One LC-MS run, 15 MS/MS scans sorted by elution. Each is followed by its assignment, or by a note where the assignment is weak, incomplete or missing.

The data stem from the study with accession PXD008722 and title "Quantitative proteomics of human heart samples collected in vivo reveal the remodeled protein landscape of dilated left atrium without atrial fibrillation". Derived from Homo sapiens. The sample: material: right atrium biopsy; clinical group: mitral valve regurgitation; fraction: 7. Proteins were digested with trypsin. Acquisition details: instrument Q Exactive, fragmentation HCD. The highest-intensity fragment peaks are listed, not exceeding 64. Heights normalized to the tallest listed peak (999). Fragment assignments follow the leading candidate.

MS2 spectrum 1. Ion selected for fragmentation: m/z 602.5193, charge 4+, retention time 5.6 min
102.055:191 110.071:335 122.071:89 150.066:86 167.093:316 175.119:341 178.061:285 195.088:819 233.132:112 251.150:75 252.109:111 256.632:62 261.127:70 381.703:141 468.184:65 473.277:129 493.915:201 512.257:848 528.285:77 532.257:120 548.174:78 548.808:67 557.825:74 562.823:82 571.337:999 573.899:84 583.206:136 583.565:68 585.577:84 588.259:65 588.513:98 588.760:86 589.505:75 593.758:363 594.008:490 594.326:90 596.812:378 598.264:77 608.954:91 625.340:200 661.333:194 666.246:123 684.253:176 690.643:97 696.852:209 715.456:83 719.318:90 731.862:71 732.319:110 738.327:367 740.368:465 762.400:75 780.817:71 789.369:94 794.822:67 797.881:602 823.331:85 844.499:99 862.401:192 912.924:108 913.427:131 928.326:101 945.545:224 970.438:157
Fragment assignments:
y1+ +R: 175.119
y4+ +P[Oxidation]SH: 512.257
y4++: 256.632
y5+ +L: 625.340
y6+ +H: 762.400
y6++: 381.703
y8++ +RH: 528.285
y9++ +H: 596.812
y10++ +E: 661.333
y11++ +A: 696.852
y12++ +S: 740.368
y12+++: 493.915
y13++ +D: 797.881
y13+++: 532.257
y14++ +E: 862.401
y15++ +T: 912.924
y15+++: 608.954
y16++ +D: 970.438
y18+++ +SE: 719.318
y19+++ +G: 738.327
y20++++ +H: 588.259
b2+ +GH: 195.088
b3+ +G: 252.109
b5+ +SE: 468.184
b6+ +D: 583.206
b7+ +T: 684.253
b9+ +ED: 928.326
b15++: 823.331
y12-NH3++: 731.862
y13-NH3++: 789.369
b7-H2O+: 666.246
a2+: 167.093
parent-NH3++++: 598.264
internal HL: 251.150
Imm-E: 102.055
Imm-H: 110.071
y20++++ isotope: 588.513
y20++++ 2nd isotope: 588.760
y15++ isotope: 913.427
Best match: GHGSEDTEDSAEHRHHLP[Oxidation]SHR [low]; else GHGSEDTEDSAEHRHHLPSH[Oxidation]R [very low]
The site of the modification is ambiguous.
Measured neutral mass: 2406.048 Da

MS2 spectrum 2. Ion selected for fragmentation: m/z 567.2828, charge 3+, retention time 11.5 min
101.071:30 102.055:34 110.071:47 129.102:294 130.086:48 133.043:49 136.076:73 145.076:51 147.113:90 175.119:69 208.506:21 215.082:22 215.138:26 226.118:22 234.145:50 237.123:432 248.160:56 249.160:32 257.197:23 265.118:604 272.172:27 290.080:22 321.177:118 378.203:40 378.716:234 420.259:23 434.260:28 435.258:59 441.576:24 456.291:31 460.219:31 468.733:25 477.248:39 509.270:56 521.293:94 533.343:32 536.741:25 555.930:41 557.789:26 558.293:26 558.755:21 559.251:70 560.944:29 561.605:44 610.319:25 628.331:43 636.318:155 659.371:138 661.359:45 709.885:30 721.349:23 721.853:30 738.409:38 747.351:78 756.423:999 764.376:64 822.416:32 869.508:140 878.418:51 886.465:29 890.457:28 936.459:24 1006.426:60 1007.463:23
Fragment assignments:
y1+ +K: 147.113
y2+ +T: 248.160
b7+: 822.416
b8+ +N: 936.459
b8++: 468.733
y1-H2O+: 129.102
y1-NH3+: 130.086
y5-H2O++: 237.123
b8-NH3++: 460.219
Imm-E: 102.055
Best match: ISMTFKNNSPSGGETK at M+2 [very low]; else FPEGGKMSQYLDSLK [very low]
The evidence is split between these peptides.
Measured neutral mass: 1698.827 Da (M+2 peak)

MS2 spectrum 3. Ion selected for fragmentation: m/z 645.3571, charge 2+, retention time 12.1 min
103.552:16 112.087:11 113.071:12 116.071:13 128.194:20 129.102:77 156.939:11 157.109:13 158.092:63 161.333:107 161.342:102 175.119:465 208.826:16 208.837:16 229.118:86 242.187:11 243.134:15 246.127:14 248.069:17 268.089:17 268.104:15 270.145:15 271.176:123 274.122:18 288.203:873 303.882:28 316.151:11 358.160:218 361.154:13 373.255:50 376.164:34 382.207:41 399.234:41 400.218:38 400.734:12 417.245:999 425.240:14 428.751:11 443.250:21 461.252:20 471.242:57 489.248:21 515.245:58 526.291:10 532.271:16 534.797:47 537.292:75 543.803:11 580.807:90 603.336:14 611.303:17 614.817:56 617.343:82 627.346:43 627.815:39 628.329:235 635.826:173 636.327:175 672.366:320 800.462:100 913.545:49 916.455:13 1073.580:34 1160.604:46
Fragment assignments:
y1+ +R: 175.119
y3+ +VV: 373.255
y6+ +PSD: 672.366
y7+ +K: 800.462
y7++: 400.734
y8+ +L: 913.545
y9+ +C[Carbamidomethyl]: 1073.580
y9++: 537.292
y10+ +S: 1160.604
y10++: 580.807
b3+ +KSC[Carbamidomethyl]: 376.164
b4+ +L: 489.248
b5+ +K: 617.343
b8+ +PSD: 916.455
y1-H2O+: 157.109
y1-NH3+: 158.092
b4-H2O+: 471.242
a4+: 461.252
internal SC[Carbamidomethyl]L: 361.154
Imm-R-NH3: 112.087
Best match: KSC[Carbamidomethyl]LKPSDVVR at M+1 [very high]
Elemental formula: C54H97N17O17S | Theoretical neutral mass: 1287.6969 Da | Explained intensity: 29% | Protein: Sorbin and SH3 domain-containing protein 1 (SORBS1, Q9BX66) | Measured neutral mass: 1288.700 Da (M+1 peak)

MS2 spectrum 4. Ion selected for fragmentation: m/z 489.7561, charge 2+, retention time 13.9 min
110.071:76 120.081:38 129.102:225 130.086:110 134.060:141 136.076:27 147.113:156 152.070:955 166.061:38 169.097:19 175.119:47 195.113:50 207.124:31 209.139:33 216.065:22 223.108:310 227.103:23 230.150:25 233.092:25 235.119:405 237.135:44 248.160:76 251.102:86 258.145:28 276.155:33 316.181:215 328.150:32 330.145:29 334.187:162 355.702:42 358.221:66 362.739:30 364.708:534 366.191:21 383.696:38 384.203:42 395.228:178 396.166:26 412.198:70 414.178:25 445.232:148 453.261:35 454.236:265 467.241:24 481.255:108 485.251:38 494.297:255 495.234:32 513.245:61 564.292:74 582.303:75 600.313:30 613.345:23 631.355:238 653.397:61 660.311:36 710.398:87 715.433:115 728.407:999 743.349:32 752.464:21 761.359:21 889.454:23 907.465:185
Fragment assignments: none
Best match: unidentified
Measured neutral mass: 977.498 Da

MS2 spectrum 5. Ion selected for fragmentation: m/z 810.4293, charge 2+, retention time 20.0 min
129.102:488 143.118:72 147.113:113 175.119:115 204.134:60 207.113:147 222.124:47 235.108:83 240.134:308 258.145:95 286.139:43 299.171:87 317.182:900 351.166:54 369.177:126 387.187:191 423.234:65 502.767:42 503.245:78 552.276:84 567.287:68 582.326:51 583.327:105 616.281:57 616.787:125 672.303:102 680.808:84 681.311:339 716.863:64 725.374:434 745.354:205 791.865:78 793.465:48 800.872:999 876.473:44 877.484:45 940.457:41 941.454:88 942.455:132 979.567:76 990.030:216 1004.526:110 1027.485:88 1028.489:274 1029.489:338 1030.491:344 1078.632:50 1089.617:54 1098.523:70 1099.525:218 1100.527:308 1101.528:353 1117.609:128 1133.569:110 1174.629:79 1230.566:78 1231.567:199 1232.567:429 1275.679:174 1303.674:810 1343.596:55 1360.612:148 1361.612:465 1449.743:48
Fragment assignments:
y1+ +K: 147.113
y2+ +G: 204.134
y3+ +P[Oxidation]: 317.182
y5+ +GE: 503.245
y15+: 1449.743
y15++: 725.374
b9+: 876.473
b11+ +GA: 1004.526
b11++: 502.767
b12+ +L: 1117.609
b13+ +G: 1174.629
b14+ +E: 1303.674
y1-H2O+: 129.102
y3-H2O+: 299.171
y15-NH3++: 716.863
a2+: 143.118
a12+: 1089.617
a14+: 1275.679
b9+ isotope: 877.484
Best match: GLP[Oxidation]GPRGPQGALGEP[Oxidation]GK [moderate]
Measured neutral mass: 1618.844 Da

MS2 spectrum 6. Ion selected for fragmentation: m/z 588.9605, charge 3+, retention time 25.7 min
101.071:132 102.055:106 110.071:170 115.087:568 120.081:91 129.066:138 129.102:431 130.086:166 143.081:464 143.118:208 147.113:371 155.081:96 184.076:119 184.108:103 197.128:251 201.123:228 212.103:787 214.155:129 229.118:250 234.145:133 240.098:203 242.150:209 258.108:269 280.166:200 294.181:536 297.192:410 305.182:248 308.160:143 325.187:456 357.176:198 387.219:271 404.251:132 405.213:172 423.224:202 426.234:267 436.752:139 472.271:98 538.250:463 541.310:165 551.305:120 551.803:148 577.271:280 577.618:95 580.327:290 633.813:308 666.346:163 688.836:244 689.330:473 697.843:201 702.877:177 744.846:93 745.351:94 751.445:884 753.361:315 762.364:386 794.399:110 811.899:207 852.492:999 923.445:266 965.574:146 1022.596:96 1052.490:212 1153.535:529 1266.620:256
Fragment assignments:
y1+ +K: 147.113
y2+ +F: 294.181
y3+ +E: 423.224
y4+ +N[Deamidated]: 538.250
y5+ +K: 666.346
y6+ +Q: 794.399
y7+ +E: 923.445
y8+ +E: 1052.490
y9+ +T: 1153.535
y9++: 577.271
y10+ +L: 1266.620
y10++: 633.813
y11++ +Q: 697.843
y12++ +E: 762.364
y13++ +V: 811.899
b2+ +AA: 143.081
b3+ +V: 242.150
y1-H2O+: 129.102
y1-NH3+: 130.086
y3-H2O+: 405.213
y11-H2O++: 688.836
y11-NH3++: 689.330
y12-H2O++: 753.361
a2+: 115.087
a3+: 214.155
internal VE-CO: 201.123
internal VE: 229.118
internal EQ-H2O: 240.098
internal EQ: 258.108
internal VEQ: 357.176
Imm-Q: 101.071
Imm-E: 102.055
Imm-F: 120.081
Best match: AAVEQLTEEQKN[Deamidated]EFK [very high]
Elemental formula: C76H121N19O29 | Theoretical neutral mass: 1763.8578 Da | Precursor mass error: +1.1 ppm | Explained intensity: 54% | Protein: Troponin C, slow skeletal and cardiac muscles (TNNC1, P63316) | Measured neutral mass: 1763.860 Da

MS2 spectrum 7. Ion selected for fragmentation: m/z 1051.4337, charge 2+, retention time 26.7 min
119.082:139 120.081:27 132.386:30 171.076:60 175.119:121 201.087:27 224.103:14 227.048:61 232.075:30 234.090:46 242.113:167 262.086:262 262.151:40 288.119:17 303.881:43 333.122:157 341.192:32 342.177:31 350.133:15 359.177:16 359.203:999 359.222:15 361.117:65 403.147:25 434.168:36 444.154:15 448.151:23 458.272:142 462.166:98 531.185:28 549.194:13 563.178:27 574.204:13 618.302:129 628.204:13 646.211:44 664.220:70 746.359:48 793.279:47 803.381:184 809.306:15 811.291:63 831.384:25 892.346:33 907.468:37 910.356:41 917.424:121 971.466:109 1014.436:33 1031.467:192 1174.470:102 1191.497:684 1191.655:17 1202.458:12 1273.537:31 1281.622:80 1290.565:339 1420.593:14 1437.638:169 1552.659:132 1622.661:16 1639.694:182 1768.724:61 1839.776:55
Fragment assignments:
y1+ +R: 175.119
y2+ +S: 262.151
y3+ +P: 359.203
y4+ +V: 458.272
y5+ +C[Carbamidomethyl]: 618.302
y6+ +Q: 746.359
y7+ +G: 803.381
y8+ +N: 917.424
y9+ +N: 1031.467
y10+ +C[Carbamidomethyl]: 1191.497
y11+ +V: 1290.565
y12+ +F: 1437.638
y13+ +D: 1552.659
y14+ +S: 1639.694
y15+ +E: 1768.724
y16+ +A: 1839.776
b2+ +TC[Carbamidomethyl]: 262.086
b3+ +A: 333.122
b4+ +E: 462.166
b5+ +S: 549.194
b6+ +D: 664.220
b7+ +F: 811.291
b8+ +V: 910.356
y3-H2O+: 341.192
y3-NH3+: 342.177
y9-NH3+: 1014.436
y10-NH3+: 1174.470
y11-NH3+: 1273.537
y14-NH3+: 1622.661
b4-H2O+: 444.154
b5-H2O+: 531.185
b6-H2O+: 646.211
b7-H2O+: 793.279
b8-H2O+: 892.346
a2+: 234.090
a4+: 434.168
internal AE: 201.087
internal C[Carbamidomethyl]A: 232.075
internal AES: 288.119
internal SDF: 350.133
internal C[Carbamidomethyl]AE: 361.117
internal AESD: 403.147
internal C[Carbamidomethyl]AES: 448.151
Imm-F: 120.081
Best match: TC[Carbamidomethyl]AESDFVC[Carbamidomethyl]NNGQC[Carbamidomethyl]VPSR at M+1 [very high]
Elemental formula: C82H129N27O32S3 | Theoretical neutral mass: 2099.8459 Da | Explained intensity: 85% | Protein: Very low-density lipoprotein receptor (VLDLR, P98155) | Measured neutral mass: 2100.853 Da (M+1 peak)

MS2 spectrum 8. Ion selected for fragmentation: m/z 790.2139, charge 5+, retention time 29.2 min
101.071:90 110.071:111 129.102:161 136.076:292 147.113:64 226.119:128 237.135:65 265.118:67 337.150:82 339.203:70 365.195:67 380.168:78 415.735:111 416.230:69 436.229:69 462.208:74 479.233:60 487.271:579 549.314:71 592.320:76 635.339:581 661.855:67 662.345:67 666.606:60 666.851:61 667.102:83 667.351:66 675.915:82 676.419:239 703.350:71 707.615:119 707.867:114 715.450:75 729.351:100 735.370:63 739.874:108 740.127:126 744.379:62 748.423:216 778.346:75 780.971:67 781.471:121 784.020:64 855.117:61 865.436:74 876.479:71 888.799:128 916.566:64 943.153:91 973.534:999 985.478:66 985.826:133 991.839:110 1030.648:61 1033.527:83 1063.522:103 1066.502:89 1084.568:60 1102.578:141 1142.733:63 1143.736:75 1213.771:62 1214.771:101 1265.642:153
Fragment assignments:
y1+ +K: 147.113
y5+: 635.339
y6+ +L: 748.423
y7+ +Q: 876.479
y8+ +P: 973.534
y8++: 487.271
y9+ +E: 1102.578
y10+ +Y: 1265.642
y27+++: 1033.527
b3+ +QNH: 380.168
b4+ +V: 479.233
b5+ +L: 592.320
b26+++: 991.839
y1-H2O+: 129.102
y9-H2O+: 1084.568
b4-NH3+: 462.208
b7-H2O++: 415.735
b7-NH3++: 416.230
b10-H2O++: 549.314
b12-NH3++: 661.855
a1+: 101.071
internal QP: 226.119
internal HV: 237.135
internal TY: 265.118
internal PQL: 339.203
Imm-H: 110.071
Imm-Y: 136.076
Best match: QNHVLKQPAVSHPGHRPDKEPNLTYEPQLPYVEK at M+1 [high]
Elemental formula: C177H273N51O52 | Theoretical neutral mass: 3945.0286 Da | Explained intensity: 59% | Protein: Tight junction protein 1 (TJP1, Q07157) | Measured neutral mass: 3946.033 Da (M+1 peak)

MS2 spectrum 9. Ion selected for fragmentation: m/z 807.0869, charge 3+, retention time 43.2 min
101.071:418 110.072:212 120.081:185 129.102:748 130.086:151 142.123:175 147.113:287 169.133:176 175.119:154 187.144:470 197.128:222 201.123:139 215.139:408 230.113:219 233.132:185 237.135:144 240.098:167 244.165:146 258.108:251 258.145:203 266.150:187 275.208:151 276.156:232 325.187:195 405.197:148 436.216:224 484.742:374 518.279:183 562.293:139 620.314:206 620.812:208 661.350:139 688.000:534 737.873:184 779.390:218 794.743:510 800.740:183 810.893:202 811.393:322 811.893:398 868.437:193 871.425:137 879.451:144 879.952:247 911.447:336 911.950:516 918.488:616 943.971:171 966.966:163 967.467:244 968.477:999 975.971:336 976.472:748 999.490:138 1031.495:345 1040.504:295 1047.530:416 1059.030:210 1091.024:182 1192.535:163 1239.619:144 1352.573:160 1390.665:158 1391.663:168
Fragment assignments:
y1+ +K: 147.113
y2+ +K: 275.208
y5+ +EQE: 661.350
y8+ +GSL: 918.488
y9+ +E: 1047.530
y12+ +DDL: 1390.665
y1-H2O+: 129.102
y1-NH3+: 130.086
y4-NH3++: 258.145
b10-H2O++: 562.293
Imm-Q: 101.071
y12+ isotope: 1391.663
Best match: INAKLEQQTDDLEGSLEQEKK at M+3 [moderate]
Measured neutral mass: 2418.239 Da (M+3 peak)

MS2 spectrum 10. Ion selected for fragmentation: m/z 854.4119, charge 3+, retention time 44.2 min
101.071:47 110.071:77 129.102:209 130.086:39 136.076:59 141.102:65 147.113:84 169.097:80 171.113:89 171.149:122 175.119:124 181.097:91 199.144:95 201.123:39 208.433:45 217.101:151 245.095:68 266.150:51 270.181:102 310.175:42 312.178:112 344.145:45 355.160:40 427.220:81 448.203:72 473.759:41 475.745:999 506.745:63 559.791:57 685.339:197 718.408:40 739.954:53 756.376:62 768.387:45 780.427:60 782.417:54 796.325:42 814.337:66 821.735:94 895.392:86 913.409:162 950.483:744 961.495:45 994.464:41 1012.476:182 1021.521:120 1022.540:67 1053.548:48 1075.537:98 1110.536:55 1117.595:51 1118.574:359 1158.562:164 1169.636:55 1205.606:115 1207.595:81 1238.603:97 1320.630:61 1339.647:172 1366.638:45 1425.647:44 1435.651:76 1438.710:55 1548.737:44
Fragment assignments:
y1+ +R: 175.119
y2+ +H: 312.178
y5+ +PFE: 685.339
y6+ +A: 756.376
y7++ +P: 427.220
y8+ +P: 950.483
y8++: 475.745
y9+ +A: 1021.521
y10+ +P: 1118.574
y10++: 559.791
y11+ +S: 1205.606
y12+ +D: 1320.630
y13+ +D: 1435.651
y14+ +L: 1548.737
y23++: 1158.562
b2+ +M[Oxidation]P: 245.095
b9+: 814.337
b10+ +V: 913.409
b11+ +V: 1012.476
b2-CH4SO+: 181.097
b9-H2O+: 796.325
b10-H2O+: 895.392
b11-H2O+: 994.464
a2+: 217.101
internal PA-CO: 141.102
internal PA: 169.097
internal VV-CO: 171.149
internal VV: 199.144
internal PAP: 266.150
internal LDD: 344.145
internal PGAE: 355.160
Imm-H: 110.071
Best match: M[Oxidation]PPGAEAGSVVLDDSPAPPAPFEHR at M+1 [high]
Elemental formula: C112H170N30O37S | Theoretical neutral mass: 2559.2064 Da | Explained intensity: 69% | Protein: Myosin light chain kinase 3 (MYLK3, Q32MK0) | Measured neutral mass: 2560.214 Da (M+1 peak)

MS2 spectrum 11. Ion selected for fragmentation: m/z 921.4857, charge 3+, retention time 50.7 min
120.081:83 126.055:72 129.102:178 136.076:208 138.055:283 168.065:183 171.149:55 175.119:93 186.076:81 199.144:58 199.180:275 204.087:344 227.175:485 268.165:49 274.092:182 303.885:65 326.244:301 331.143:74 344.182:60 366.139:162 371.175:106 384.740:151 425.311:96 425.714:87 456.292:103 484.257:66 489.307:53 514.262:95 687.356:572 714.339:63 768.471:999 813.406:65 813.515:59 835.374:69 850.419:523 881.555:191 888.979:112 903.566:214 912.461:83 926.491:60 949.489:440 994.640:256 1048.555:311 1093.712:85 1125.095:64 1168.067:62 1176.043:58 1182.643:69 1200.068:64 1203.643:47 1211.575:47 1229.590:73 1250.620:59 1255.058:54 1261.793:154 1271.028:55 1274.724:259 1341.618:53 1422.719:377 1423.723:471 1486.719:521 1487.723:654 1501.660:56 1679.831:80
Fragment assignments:
y1+ +R: 175.119
y4+ +PLA: 456.292
y7+ +PSK: 768.471
y7++: 384.740
y8+ +I: 881.555
y9+ +L: 994.640
y10+ +V: 1093.712
y12+ +PA: 1261.793
y21++: 1125.095
b5+: 514.262
b7+ +AE: 714.339
b8+ +V: 813.406
b9+ +L: 926.491
b13+: 1341.618
b14+ +C[Carbamidomethyl]: 1501.660
b16++ +PA: 835.374
y9-NH3++: 489.307
internal PAV: 268.165
internal VLI: 326.244
Best match: N[Deamidated]NKGVAEVLQDGDC[Carbamidomethyl]PAVLIPSKPLAR [low]; else NN[Deamidated]KGVAEVLQDGDC[Carbamidomethyl]PAVLIPSKPLAR [low]
The site of the modification is ambiguous.
Protein: Choline transporter-like protein 2 (SLC44A2, Q8IWA5) | Measured neutral mass: 2761.435 Da

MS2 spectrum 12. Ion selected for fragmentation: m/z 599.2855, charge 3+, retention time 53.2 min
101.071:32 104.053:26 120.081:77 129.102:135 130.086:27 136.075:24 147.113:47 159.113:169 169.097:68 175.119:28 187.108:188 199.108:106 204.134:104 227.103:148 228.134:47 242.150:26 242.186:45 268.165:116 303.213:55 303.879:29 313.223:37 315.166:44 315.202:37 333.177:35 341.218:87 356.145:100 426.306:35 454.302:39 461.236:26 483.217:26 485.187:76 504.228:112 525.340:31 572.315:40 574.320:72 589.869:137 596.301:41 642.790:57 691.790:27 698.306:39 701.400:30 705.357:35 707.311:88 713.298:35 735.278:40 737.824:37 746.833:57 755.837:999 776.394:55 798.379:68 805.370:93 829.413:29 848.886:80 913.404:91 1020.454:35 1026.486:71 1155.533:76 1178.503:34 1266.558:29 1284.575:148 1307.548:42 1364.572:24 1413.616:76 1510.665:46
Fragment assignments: none
Best match: no confident match
Measured neutral mass: 1794.835 Da

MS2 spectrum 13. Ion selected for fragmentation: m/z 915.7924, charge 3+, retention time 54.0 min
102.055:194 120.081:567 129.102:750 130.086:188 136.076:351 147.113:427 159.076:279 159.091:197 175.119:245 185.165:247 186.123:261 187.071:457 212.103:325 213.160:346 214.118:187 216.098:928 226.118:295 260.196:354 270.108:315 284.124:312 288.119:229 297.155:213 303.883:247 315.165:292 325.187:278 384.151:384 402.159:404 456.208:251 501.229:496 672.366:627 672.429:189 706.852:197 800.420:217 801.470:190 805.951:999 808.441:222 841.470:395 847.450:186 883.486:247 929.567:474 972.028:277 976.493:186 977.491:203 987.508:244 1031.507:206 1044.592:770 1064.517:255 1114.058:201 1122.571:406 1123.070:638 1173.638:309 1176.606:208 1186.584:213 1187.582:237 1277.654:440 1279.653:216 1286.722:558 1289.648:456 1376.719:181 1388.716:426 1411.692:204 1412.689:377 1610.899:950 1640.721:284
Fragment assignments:
y1+ +K: 147.113
y6+: 841.470
y1-H2O+: 129.102
y1-NH3+: 130.086
Imm-F: 120.081
Imm-Y: 136.076
Imm-W: 159.091
Best match: VSTLN[Deamidated]VWPLYIC[Carbamidomethyl]DDGAVIFYRDK [very low]; else TVNDWTSSNEKAVMSLLHTLEELK [very low]; else VSTLNVWPLYIC[Carbamidomethyl]DDGAVIFYRDK at M+1 [very low]
Measured neutral mass: 2744.355 Da

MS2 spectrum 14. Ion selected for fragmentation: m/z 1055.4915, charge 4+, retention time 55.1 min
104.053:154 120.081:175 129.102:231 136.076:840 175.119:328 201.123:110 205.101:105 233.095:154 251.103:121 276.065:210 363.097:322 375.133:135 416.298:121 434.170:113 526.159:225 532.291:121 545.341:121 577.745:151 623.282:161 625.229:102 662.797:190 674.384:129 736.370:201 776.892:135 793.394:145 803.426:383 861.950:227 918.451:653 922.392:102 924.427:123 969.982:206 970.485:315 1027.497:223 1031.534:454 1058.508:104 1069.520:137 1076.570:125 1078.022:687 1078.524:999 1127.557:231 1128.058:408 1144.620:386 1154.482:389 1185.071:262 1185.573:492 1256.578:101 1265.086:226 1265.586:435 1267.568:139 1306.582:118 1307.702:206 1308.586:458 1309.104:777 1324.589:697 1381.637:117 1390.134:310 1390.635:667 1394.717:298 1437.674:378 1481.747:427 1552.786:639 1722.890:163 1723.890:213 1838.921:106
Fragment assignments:
y1+ +R: 175.119
y3+ +LK: 416.298
y4+ +E: 545.341
y5+ +E: 674.384
y6+ +E: 803.426
y7+ +D: 918.451
y8+ +I: 1031.534
y9+ +L: 1144.620
y11+ +SY: 1394.717
y12+ +S: 1481.747
y13+ +A: 1552.786
y13++: 776.892
y15+ +GI: 1722.890
y15++: 861.950
y17++ +TD: 969.982
y18++ +D: 1027.497
y19++ +T: 1078.022
y20++ +V: 1127.557
y21++ +D: 1185.071
y22++ +C[Carbamidomethyl]: 1265.086
y24++ +YS: 1390.134
b2+ +MT: 233.095
b5+ +FKD: 623.282
b6+ +L: 736.370
b7+ +G: 793.394
b8+ +M: 924.427
b10+ +DD: 1154.482
b10++: 577.745
b11+ +L: 1267.568
b12+ +G: 1324.589
b12++: 662.797
b13+ +I: 1437.674
y22-NH3++: 1256.578
b12-H2O+: 1306.582
a2+: 205.101
internal VT: 201.123
internal YS: 251.103
internal C[Carbamidomethyl]D: 276.065
internal SC[Carbamidomethyl]D: 363.097
internal C[Carbamidomethyl]DV: 375.133
internal YSC[Carbamidomethyl]D: 526.159
Imm-M: 104.053
Imm-F: 120.081
Imm-Y: 136.076
y17++ isotope: 970.485
y19++ isotope: 1078.524
y20++ isotope: 1128.058
y21++ isotope: 1185.573
y22++ isotope: 1265.586
y24++ isotope: 1390.635
y15+ isotope: 1723.890
Best match: MTFKDLGMDDLGIYSC[Carbamidomethyl]DVTDTDGIASSYLIDEEELKR at M+3 [very high]
Elemental formula: C180H283N43O67S3 | Theoretical neutral mass: 4214.9222 Da | Explained intensity: 85% | Protein: Myomesin-1 (MYOM1, P52179) | Measured neutral mass: 4217.937 Da (M+3 peak)

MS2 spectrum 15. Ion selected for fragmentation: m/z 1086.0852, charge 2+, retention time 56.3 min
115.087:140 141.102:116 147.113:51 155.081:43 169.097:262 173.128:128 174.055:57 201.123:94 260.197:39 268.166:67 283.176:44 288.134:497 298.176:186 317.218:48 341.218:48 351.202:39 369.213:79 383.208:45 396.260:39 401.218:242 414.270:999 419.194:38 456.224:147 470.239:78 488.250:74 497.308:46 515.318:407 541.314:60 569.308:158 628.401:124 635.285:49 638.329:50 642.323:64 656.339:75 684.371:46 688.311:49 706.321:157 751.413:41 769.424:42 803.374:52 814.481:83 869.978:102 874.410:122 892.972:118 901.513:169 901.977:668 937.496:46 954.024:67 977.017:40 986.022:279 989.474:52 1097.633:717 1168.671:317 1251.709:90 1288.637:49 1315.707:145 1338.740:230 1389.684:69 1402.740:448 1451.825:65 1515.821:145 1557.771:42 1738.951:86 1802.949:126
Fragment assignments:
y1+ +K: 147.113
y2+ +L: 260.197
y3+ +G: 317.218
y4+ +P: 414.270
y5+ +T: 515.318
y6+ +I: 628.401
y7+ +W: 814.481
y8+ +S: 901.513
y10+ +PV: 1097.633
y11+ +A: 1168.671
y12+ +M[Oxidation]: 1315.707
y13+ +S: 1402.740
y14+ +L: 1515.821
y16+ +PW[Trp->Kynurenin]: 1802.949
y16++: 901.977
y17++ +A: 937.496
y18++ +P: 986.022
b2+ +SL: 201.123
b3+ +P: 298.176
b4+ +A: 369.213
b6+ +PW[Trp->Kynurenin]: 656.339
b7+ +L: 769.424
y4-H2O+: 396.260
y5-H2O+: 497.308
y12-CH4SO+: 1251.709
y13-CH4SO+: 1338.740
y14-CH4SO+: 1451.825
y16-CH4SO+: 1738.951
y16-CH4SO++: 869.978
y16-H2O++: 892.972
y18-CH4SO++: 954.024
y18-H2O++: 977.017
b4-H2O+: 351.202
b6-H2O+: 638.329
b7-H2O+: 751.413
a2+: 173.128
a4+: 341.218
internal PA-CO: 141.102
internal PG: 155.081
internal PA: 169.097
internal APV: 268.166
internal PW[Trp->Kynurenin]: 288.134
internal PW[Trp->Kynurenin]L: 401.218
internal LSM[Oxidation]A: 419.194
internal PAPW[Trp->Kynurenin]: 456.224
internal PVSW: 470.239
internal PW[Trp->Kynurenin]LS: 488.250
internal PAPW[Trp->Kynurenin]L: 569.308
internal PW[Trp->Kynurenin]LSM[Oxidation]: 635.285
internal PVSWIT: 684.371
internal PW[Trp->Kynurenin]LSM[Oxidation]A: 706.321
Best match: SLPAPW[Trp->Kynurenin]LSM[Oxidation]APVSWITPGLK [high]
Elemental formula: C102H159N23O27S | Theoretical neutral mass: 2170.1496 Da | Precursor mass error: +2.9 ppm | Explained intensity: 91% | Protein: Alpha-1B-glycoprotein (A1BG, P04217) | Measured neutral mass: 2170.156 Da